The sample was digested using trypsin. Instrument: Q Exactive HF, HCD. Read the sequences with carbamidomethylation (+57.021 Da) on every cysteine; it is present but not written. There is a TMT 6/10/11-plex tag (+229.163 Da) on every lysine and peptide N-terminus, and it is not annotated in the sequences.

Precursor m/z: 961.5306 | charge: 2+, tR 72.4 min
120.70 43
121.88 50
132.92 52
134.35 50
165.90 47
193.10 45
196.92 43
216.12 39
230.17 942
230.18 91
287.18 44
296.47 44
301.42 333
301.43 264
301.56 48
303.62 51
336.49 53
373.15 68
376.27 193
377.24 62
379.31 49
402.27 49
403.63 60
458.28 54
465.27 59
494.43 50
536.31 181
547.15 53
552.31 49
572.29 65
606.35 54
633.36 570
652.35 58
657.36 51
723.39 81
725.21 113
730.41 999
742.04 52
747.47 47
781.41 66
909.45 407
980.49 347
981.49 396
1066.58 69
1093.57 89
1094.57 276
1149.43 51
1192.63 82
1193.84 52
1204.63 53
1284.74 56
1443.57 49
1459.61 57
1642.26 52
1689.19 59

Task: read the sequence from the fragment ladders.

Neutral mass 1921.047 Da (precursor m/z 961.5306, 2+).

y ions: C-terminus first, starting mass water plus a proton (19.018):
y1 376.27: +357.25 = K(+229.16)
y2 536.31: +160.04 = C(+57.02)
y3 633.36: +97.05 = P
y4 730.41: +97.05 = P
Whole peptide (MH+) minus the last y ion: 1191.64 = unidentified residues

b fragments, read from the N-terminus, starting with one proton (1.007):
b1 377.24: +376.23 = F with the terminal +229.16
b(n) 652.35: +275.11 = a gap that fits F + Q, or M(+15.99) + Q (order open)
b(n) 723.39: +71.04 = A
b(n) 909.45: +186.06 = a gap that fits W, or A + D, or E + G (order open)
b(n) 980.49: +71.04 = A
b(n) 1093.57: +113.08 = L/I
b(n) 1192.63: +99.06 = V

Sequence with mass gaps: F[275.11 Da]A[186.06 Da]ALVPPCK. Each L may be isoleucine.

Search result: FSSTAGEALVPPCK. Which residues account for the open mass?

275.11 Da is SST, whose residues add up to 275.112.
186.06 Da is GE, whose residues add up to 186.064.
Whole peptide: calculated 1921.038 Da, measured 1921.047.

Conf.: 0.99
Peak labels:
230.17: tag ion
376.27: y1
377.24: b1
536.31: y2
633.36: y3
652.35: b4
723.39: b5
730.41: y4
909.45: b7
980.49: b8
981.49: b8 M+1
1093.57: b9
1192.63: b10